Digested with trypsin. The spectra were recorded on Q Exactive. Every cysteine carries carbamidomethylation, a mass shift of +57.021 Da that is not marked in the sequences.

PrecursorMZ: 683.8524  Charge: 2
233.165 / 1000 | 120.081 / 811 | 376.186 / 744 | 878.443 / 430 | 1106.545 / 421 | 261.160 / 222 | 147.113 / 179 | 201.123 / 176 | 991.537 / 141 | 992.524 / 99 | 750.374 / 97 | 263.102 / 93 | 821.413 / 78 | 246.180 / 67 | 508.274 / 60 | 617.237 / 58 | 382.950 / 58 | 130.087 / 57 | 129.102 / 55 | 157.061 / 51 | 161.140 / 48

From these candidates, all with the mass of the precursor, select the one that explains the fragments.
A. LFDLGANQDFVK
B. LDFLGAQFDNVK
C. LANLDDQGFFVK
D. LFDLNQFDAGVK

The answer is LFDLGANQDFVK, option A. A count of matched b and y ions gives 9 for A, 7 for B, 2 for C and 7 for D.

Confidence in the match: firm
Peak assignments:
| m/z | ion |
|---|---|
| 120.08 | imm F |
| 129.10 | y1-H2O+ |
| 130.09 | y1-NH3+ |
| 147.11 | y1+ |
| 233.17 | a2+ |
| 246.18 | y2+ |
| 261.16 | b2+ |
| 263.10 | int FD |
| 376.19 | b3+ |
| 508.27 | y4+ |
| 750.37 | y6+ |
| 821.41 | y7+ |
| 878.44 | y8+ |
| 1106.55 | y10+ |